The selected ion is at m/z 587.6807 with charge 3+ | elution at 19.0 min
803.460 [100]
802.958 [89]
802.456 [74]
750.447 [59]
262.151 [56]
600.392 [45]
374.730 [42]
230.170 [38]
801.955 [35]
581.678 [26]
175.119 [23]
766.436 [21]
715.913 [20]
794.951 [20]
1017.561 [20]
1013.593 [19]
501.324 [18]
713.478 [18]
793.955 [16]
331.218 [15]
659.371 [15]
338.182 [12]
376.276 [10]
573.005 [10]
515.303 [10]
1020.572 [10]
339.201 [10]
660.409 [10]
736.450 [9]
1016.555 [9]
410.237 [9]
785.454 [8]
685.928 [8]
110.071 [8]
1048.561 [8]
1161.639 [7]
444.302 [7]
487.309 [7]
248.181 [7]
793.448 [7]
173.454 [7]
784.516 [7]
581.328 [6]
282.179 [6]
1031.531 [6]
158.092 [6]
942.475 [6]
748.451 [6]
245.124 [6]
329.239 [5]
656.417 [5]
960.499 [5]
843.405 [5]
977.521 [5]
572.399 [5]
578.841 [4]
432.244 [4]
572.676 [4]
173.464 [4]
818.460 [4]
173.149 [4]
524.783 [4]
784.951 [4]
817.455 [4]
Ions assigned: 175.119 y1 | 262.151 y2 | 748.451 y4 | 374.730 y4(2+) | 432.244 y5(2+) | 977.521 y6 | 1048.561 y7 | 524.783 y7(2+) | 1161.639 y8 | 581.328 y8(2+) | 659.371 y10(2+) | 715.913 y11(2+) | 331.218 b1 | 444.302 b2 | 501.324 b3 | 600.392 b4 | 713.478 b5 | 784.516 b6 | 1013.593 b8 | 685.928 b9(2+) | 750.447 b10(2+) | 793.955 b11(2+) | 158.092 y1-17 | 245.124 y2-17 | 960.499 y6-17 | 1031.531 y7-17 | 784.951 b11-18(2+) | 785.454 b11-17(2+) | 572.399 a4 | 581.678 parent-18(3+) | 487.309 internal-K[TMT6plex]E | 230.170 cleaved tag
Interpretation: [TMT6plex]-TLGVIANDK[TMT6plex]ESR, 99%
Modified residues: a TMT 6/10/11-plex tag on the N-terminus and a TMT 6/10/11-plex tag on K9; Chemical formula: C70[13C]8H135N19[15N]2O24; Monoisotopic mass: 1760.0198 Da; Mass error: +0.3 ppm; Share of listed intensity explained: 49%; Bond coverage: 11 of 11; Source protein: Armadillo repeat-containing protein 3 (ARMC3, Q5W041); Organism: Homo sapiens; Observed mass: 1760.020 Da

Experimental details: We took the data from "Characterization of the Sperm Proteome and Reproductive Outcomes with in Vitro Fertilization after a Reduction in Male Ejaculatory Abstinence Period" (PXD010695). The biological source of the sample is Homo sapiens. Sample conditions: material: sperm from semen; clinical group: normal. The sample was digested using trypsin. Peptides were fragmented with HCD and the spectra were recorded on Orbitrap Fusion.